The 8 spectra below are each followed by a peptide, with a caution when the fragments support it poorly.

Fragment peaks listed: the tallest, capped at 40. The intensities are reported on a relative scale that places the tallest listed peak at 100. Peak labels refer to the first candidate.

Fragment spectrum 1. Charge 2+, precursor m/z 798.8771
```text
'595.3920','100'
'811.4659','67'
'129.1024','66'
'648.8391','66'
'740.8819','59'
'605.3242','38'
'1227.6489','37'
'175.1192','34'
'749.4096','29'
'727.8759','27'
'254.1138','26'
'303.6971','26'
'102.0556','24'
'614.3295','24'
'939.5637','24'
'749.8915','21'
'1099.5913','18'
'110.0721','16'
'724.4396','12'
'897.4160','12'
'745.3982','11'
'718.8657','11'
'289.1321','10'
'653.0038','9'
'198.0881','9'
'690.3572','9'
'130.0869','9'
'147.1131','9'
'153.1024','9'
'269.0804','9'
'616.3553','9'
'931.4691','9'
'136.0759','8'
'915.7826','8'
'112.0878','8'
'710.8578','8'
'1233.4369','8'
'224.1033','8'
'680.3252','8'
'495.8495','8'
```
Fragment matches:
| m/z | ion |
|---|---|
| 175.1192 | y1 |
| 595.3920 | y5 |
| 724.4396 | y6 |
| 811.4659 | y7 |
| 939.5637 | y8 |
| 1099.5913 | y9 |
| 1227.6489 | y10 |
| 614.3295 | y10 2+ |
| 605.3242 | y10-H2O 2+ |
| 648.8391 | y11-H3PO4 2+ |
| 749.8915 | parent-H3PO4 2+ |
| 289.1321 | internal-C[+57.0215]K |
| 102.0556 | Imm-E |
| 112.0878 | Imm-R-NH3 |
Proposed sequence: TTS[+79.9663]QC[+57.0215]KSEPPLLR
Match confidence: 90%
Other possibilities: T[+79.9663]TSQC[+57.0215]KSEPPLLR - 5%
The doubt is over which residue is modified.
Monoisotopic mass: 1595.7379 Da | Mass error: +1.1 ppm

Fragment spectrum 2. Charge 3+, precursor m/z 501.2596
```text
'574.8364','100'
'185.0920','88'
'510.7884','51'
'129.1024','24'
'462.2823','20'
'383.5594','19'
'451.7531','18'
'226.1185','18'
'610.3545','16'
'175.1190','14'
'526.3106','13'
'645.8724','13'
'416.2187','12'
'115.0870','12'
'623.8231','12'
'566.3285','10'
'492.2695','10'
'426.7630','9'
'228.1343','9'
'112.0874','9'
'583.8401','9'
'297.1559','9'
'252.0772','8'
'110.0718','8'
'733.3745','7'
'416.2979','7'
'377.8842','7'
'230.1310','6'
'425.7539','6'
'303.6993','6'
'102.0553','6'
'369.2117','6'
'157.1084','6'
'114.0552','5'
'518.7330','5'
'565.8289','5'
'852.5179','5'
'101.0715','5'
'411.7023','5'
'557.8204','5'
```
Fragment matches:
| m/z | ion |
|---|---|
| 416.2979 | y3 |
| 623.8231 | y11 2+ |
| 416.2187 | y11 3+ |
| 114.0552 | b1 |
| 185.0920 | b2 |
| 129.1024 | y1-H2O |
| 852.5179 | y8-H3PO4 |
| 426.7630 | y8-H3PO4 2+ |
| 462.2823 | y9-H3PO4 2+ |
| 526.3106 | y10-H3PO4 2+ |
| 574.8364 | y11-H3PO4 2+ |
| 610.3545 | y12-H3PO4 2+ |
| 645.8724 | y13-H3PO4 2+ |
| 228.1343 | a3 |
| 226.1185 | internal-PQ |
| 297.1559 | internal-APQ |
| 101.0715 | Imm-Q |
| 112.0874 | Imm-R-NH3 |
Proposed sequence: [+42.0106]-AAAPQAPGRGS[+79.9663]LRK
Match confidence: 99%
Monoisotopic mass: 1500.7562 Da | Mass error: +0.5 ppm

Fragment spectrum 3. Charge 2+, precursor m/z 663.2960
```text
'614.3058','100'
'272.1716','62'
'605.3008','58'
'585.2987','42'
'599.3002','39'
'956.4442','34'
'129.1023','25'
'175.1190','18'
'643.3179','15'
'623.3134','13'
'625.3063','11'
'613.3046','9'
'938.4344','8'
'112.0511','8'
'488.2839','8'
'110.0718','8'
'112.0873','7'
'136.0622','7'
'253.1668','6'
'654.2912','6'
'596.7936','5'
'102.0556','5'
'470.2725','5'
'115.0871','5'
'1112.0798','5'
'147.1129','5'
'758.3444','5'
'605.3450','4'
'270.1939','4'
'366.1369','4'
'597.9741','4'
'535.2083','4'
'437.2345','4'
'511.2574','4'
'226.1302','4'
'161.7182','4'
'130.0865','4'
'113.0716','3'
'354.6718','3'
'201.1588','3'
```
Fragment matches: none
Proposed sequence: not identified

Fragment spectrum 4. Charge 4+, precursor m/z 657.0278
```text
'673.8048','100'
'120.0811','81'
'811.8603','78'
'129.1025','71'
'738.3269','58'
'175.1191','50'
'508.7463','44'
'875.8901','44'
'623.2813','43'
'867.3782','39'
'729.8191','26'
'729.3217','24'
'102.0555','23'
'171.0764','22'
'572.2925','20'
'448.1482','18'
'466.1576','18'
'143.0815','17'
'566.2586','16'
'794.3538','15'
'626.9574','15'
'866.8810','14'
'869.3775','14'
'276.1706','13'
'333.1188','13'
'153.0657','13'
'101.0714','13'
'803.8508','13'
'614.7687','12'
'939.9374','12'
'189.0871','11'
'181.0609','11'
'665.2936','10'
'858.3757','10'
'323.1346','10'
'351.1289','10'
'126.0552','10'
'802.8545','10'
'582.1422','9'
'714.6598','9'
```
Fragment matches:
| m/z | ion |
|---|---|
| 175.1191 | y1 |
| 572.2925 | y4 |
| 508.7463 | y7 2+ |
| 566.2586 | y8 2+ |
| 623.2813 | y9 2+ |
| 673.8048 | y10 2+ |
| 738.3269 | y11 2+ |
| 811.8603 | y12 2+ |
| 875.8901 | y13 2+ |
| 939.9374 | y14 2+ |
| 626.9574 | y14 3+ |
| 614.7687 | y9-NH3 2+ |
| 665.2936 | y10-NH3 2+ |
| 729.3217 | y11-H2O 2+ |
| 729.8191 | y11-NH3 2+ |
| 802.8545 | y12-H2O 2+ |
| 866.8810 | y13-H2O 2+ |
| 867.3782 | y13-NH3 2+ |
| 582.1422 | b5-H2O |
| 102.0555 | a1 |
| 189.0871 | a2 |
| 276.1706 | internal-FK |
| 101.0714 | Imm-Q |
| 120.0811 | Imm-F |
Proposed sequence: ESS[+79.9663]TDFKQFETNDQC[+57.0215]RPYHR
Match confidence: 40%
Other possibilities: ES[+79.9663]STDFKQFETNDQC[+57.0215]RPYHR - 35%; ESST[+79.9663]DFKQFETNDQC[+57.0215]RPYHR - 25%
The doubt is over which residue is modified.

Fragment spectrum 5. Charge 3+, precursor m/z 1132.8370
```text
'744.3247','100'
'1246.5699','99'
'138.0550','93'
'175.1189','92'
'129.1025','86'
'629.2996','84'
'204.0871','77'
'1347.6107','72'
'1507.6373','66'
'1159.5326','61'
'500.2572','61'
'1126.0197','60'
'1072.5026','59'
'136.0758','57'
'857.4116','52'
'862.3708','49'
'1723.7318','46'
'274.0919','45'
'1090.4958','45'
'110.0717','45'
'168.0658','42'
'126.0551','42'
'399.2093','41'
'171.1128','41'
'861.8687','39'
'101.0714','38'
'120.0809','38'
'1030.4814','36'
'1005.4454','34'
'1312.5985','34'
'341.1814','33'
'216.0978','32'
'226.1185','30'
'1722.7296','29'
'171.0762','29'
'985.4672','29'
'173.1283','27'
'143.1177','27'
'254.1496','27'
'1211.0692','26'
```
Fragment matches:
| m/z | ion |
|---|---|
| 175.1189 | y1 |
| 399.2093 | y3 |
| 500.2572 | y4 |
| 629.2996 | y5 |
| 744.3247 | y6 |
| 857.4116 | y7 |
| 985.4672 | y8 |
| 1072.5026 | y9 |
| 1159.5326 | y10 |
| 1246.5699 | y11 |
| 1347.6107 | y12 |
| 1507.6373 | y13 |
| 1722.7296 | y15 |
| 861.8687 | y15 2+ |
| 1005.4454 | y18 2+ |
| 1090.4958 | y20 2+ |
| 1126.0197 | y21 2+ |
| 1211.0692 | y23 2+ |
| 171.1128 | b2 |
| 254.1496 | b3-H2O |
| 341.1814 | b4-H2O |
| 143.1177 | a2 |
| 216.0978 | internal-SQ |
| 101.0714 | Imm-Q |
| 110.0717 | Imm-H |
| 120.0809 | Imm-F |
| 862.3708 | y15 2+ isotope |
| 1723.7318 | y15 isotope |
Proposed sequence: IGTSTS[+79.9663]FDSGIAGLSSISQC[+57.0215]TSSSQLDETSHR
Match confidence: 30%
Other possibilities: IGT[+79.9663]STSFDSGIAGLSSISQC[+57.0215]TSSSQLDETSHR - 25%; IGTSTSFDS[+79.9663]GIAGLSSISQC[+57.0215]TSSSQLDETSHR - 20%; IGTS[+79.9663]TSFDSGIAGLSSISQC[+57.0215]TSSSQLDETSHR - 15%
The doubt is over which residue is modified.

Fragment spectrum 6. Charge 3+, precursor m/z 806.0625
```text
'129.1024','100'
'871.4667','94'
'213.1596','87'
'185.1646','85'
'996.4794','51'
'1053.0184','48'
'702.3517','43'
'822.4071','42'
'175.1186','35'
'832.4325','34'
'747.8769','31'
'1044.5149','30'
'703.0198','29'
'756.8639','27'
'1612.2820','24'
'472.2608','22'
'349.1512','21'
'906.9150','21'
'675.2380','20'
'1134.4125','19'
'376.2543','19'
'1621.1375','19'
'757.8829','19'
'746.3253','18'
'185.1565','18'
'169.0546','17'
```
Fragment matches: none
Proposed sequence: unknown

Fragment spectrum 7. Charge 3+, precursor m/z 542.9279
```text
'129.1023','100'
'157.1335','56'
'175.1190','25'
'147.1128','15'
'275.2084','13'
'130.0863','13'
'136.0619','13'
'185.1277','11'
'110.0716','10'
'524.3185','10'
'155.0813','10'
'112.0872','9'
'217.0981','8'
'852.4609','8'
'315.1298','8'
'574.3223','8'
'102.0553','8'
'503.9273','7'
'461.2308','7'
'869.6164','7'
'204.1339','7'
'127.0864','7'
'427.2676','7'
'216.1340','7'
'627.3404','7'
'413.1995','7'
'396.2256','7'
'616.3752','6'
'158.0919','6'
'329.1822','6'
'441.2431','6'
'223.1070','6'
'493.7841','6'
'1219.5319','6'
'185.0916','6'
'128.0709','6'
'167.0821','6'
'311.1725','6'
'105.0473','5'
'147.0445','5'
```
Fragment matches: none
Proposed sequence: not identified

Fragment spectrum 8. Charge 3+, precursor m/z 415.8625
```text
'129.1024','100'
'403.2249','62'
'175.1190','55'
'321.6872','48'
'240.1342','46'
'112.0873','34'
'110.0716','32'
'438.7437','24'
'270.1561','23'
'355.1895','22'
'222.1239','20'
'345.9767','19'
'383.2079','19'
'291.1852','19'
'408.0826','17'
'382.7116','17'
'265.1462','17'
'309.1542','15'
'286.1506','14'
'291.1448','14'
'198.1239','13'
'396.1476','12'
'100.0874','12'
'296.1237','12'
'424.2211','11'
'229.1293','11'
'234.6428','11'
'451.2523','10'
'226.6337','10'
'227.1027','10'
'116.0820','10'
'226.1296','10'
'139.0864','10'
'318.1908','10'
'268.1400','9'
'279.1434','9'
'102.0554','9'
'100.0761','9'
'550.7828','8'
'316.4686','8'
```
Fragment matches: none
Proposed sequence: not identified

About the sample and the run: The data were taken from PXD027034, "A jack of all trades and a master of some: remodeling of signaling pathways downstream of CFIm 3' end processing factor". Species sampled: Homo sapiens. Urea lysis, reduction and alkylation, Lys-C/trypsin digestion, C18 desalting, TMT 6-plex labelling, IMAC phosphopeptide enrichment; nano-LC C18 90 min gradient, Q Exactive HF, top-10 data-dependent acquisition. Acquired on Q Exactive HF.